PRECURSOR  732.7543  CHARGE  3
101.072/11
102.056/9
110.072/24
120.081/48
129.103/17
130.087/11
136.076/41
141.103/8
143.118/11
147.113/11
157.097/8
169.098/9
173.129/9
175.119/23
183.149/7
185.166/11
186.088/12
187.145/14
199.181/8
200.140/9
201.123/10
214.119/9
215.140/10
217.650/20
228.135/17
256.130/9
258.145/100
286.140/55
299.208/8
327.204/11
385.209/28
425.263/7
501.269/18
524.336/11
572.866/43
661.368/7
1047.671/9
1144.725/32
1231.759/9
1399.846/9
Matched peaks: y1 +R 175.119, y3 +LH 425.263, y4 +V 524.336, y9 1047.671, y10 +P 1144.725, y10++ 572.866, y11 +S 1231.759, y13 +PA 1399.846, b2 +[+57.0215]-DI 286.140, b3 +V 385.209, a2 258.145, int PA-CO 141.103, int PA 169.098, int LS-CO 173.129, int NA 186.088, int IN-CO 200.140, int LS 201.123, int IN 228.135, int PAS 256.130, int VIN 327.204, H immonium 110.072
Candidates:
1. [+57.0215]-DIVINANPASPPLSLLVLHR | 0.35
Precursor neutral mass: 2195.241 Da

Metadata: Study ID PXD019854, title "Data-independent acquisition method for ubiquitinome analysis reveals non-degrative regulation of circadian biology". The sample was taken from Homo sapiens. Experimental condition: strain: U2OS; material: cells; treatment: MG132 (proteasome inhibitor); dose: 10 µM; time: 4 h; medium: DMEM with 10% fetal bovine serum; extract: diGly (K-ε-GG) antibody enrichment; fraction: pool P1. Cleaved with trypsin. Data were collected with HCD fragmentation on Q Exactive.